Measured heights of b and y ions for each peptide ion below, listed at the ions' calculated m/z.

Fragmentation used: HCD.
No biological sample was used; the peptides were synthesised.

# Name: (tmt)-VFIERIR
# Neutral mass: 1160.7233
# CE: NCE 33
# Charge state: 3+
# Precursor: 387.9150
175.119/68 = y1
222.656/55 = y3^2
287.177/5 = y4^2
288.203/24 = y2
329.239/75 = b1
343.719/6 = y5^2
417.253/44 = y6^2
437.771/50 = b5^2
444.304/5 = y3
476.307/100 = b2
494.313/8 = b6^2
573.347/9 = y4
589.391/16 = b3
686.431/2 = y5
718.434/7 = b4
833.499/5 = y6

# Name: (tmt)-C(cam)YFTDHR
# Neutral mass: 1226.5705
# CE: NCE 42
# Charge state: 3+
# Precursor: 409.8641
156.593/5 = y2^2
175.119/45 = y1
214.106/2 = y3^2
312.178/80 = y2
390.201/100 = b1
427.205/4 = y3
528.253/5 = y4
553.264/15 = b2
700.333/1 = b3

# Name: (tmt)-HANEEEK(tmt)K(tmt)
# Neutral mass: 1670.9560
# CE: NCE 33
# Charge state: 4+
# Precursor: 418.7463
184.118/28 = b1^2
219.637/12 = b2^2
276.658/56 = b3^2
341.180/23 = b4^2
367.229/95 = b1
367.270/32 = y2^2
376.276/34 = y1
405.701/4 = b5^2
431.792/100 = y3^2
438.266/27 = b2
496.313/89 = y4^2
552.309/26 = b3
560.834/72 = y5^2
617.856/28 = y6^2
653.374/4 = y7^2
681.352/7 = b4

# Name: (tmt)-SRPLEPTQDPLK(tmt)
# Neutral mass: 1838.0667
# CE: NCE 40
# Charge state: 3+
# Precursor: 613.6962
237.155/4 = b2^2
285.682/1 = b3^2
293.710/9 = y3^2
317.202/3 = b1
342.224/5 = b4^2
376.276/54 = y1
406.745/26 = b5^2
455.271/9 = b6^2
473.303/7 = b2
489.360/23 = y2
505.795/6 = b7^2
514.303/7 = y7^2
569.825/8 = b8^2
586.413/100 = y3
627.338/53 = b9^2
675.864/3 = b10^2
683.440/4 = b4
701.440/10 = y4
732.406/1 = b11^2
812.483/18 = b5
829.498/3 = y5
930.546/2 = y6
1010.583/4 = b7
1027.599/7 = y7
1138.642/3 = b8
1253.669/15 = b9

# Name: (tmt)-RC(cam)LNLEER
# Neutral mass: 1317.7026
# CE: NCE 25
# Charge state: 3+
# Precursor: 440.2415
175.119/43 = y1
193.639/5 = b1^2
273.655/8 = b2^2
304.162/63 = y2
330.197/2 = b3^2
386.271/2 = b1
387.218/11 = b4^2
433.204/14 = y3
443.760/12 = b5^2
508.281/100 = b6^2
546.288/14 = y4
572.803/57 = b7^2
660.331/10 = y5
773.429/6 = b4
933.446/3 = y7
1015.556/1 = b6

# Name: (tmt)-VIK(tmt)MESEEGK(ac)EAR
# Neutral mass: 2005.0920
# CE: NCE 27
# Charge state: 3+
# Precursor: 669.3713
175.119/21 = y1
246.156/100 = y2
329.239/22 = b1
375.199/2 = y3
400.294/14 = b3^2
442.323/6 = b2
465.814/11 = b4^2
530.335/65 = b5^2
545.304/3 = y4
573.852/11 = b6^2
602.326/19 = y5
638.373/32 = b7^2
702.894/28 = b8^2
782.896/6 = y11^2
816.458/11 = b10^2
839.438/18 = y12^2
860.411/2 = y7
880.979/61 = b11^2
916.497/13 = b12^2
947.443/11 = y8
1076.485/3 = y9
1207.526/2 = y10

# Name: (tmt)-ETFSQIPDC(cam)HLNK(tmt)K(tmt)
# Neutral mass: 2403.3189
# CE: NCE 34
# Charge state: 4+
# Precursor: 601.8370
359.213/4 = b1
366.578/6 = y5^3
376.276/37 = y1
419.922/13 = y6^3
424.292/16 = y3^2
458.264/2 = y7^3
460.260/13 = b2
480.834/22 = y4^2
490.615/46 = y8^3
528.310/4 = y9^3
549.363/18 = y5^2
607.329/21 = b3
629.379/30 = y6^2
686.892/11 = y7^2
694.361/15 = b4
735.419/100 = y8^2
791.961/4 = y9^2
822.419/46 = b5
935.504/10 = b6

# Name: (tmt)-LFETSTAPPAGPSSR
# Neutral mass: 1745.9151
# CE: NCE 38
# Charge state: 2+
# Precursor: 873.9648
175.119/28 = y1
262.151/7 = y2
343.254/100 = b1
349.183/2 = y3
384.704/3 = y8^2
420.222/1 = y9^2
446.236/15 = y4
490.323/40 = b2
503.257/18 = y5
514.262/2 = y11^2
574.294/6 = y6
619.365/49 = b3
671.347/16 = y7
720.413/23 = b4
768.400/81 = y8
807.445/24 = b5
839.437/21 = y9
908.493/31 = b6
940.485/12 = y10
979.530/35 = b7
1027.517/19 = y11
1076.583/1 = b8
1128.564/23 = y12
1244.672/2 = b10
1257.607/15 = y13
1301.694/1 = b11
1404.675/27 = y14
1572.811/4 = b14